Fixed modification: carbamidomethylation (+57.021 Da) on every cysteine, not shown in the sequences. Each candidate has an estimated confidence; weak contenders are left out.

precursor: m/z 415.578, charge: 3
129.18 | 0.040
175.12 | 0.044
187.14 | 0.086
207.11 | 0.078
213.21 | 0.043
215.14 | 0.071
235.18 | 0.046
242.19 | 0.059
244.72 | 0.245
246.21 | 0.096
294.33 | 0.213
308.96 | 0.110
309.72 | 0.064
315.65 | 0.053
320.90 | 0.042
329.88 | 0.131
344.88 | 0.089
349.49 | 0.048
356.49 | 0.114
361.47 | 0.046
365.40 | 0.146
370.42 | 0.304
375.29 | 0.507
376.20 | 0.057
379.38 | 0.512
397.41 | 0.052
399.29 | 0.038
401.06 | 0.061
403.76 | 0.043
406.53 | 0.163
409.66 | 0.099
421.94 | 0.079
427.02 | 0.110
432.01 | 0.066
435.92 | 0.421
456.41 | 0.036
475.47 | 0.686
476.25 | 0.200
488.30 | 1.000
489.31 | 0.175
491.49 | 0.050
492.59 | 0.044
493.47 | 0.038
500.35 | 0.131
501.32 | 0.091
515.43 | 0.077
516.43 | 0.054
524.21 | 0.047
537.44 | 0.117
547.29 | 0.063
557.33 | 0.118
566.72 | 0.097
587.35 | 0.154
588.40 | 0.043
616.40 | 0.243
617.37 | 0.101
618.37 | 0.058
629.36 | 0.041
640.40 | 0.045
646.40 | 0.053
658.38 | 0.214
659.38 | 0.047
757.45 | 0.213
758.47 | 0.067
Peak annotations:
y_4: 488.30
b_7++: 379.38
y_3: 375.29
b_8++: 435.92
b_7-H2O++: 370.42
y_4++: 244.72
b_6: 658.38
b_7: 757.45
y_5++: 294.33
y_4 13C: 489.31
y_5: 587.35
b_9++: 500.35
b_6++: 329.88
b_5: 557.33
p-H2O+++: 409.66
y_10++: 566.72
y_2: 246.21
y_6++: 344.88
b_7 13C: 758.47
b_2: 242.19
y_3 13C: 376.20
b_6 13C: 659.38
b_6-H2O: 640.40
y_1: 175.12
y_5 13C: 588.40
Shortlist:
#1 LKTDVTVLEAR (confidence 0.99)
PTMs: none | Chemical formula: C54H97N15O18 | Matched intensity: 59% | Bond coverage: 8 of 10 | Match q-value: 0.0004 | Measured neutral mass: 1243.712 Da

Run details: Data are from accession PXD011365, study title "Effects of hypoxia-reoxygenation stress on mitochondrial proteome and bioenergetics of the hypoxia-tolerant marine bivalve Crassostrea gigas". The sample was obtained from Magallana gigas. Recorded for this sample: material: gill mitochondria; extract: phosphoprotein-enriched mitochondrial proteins. Proteins were proteolysed with trypsin. Fragments were measured at unit resolution, so match them within 0.5 m/z.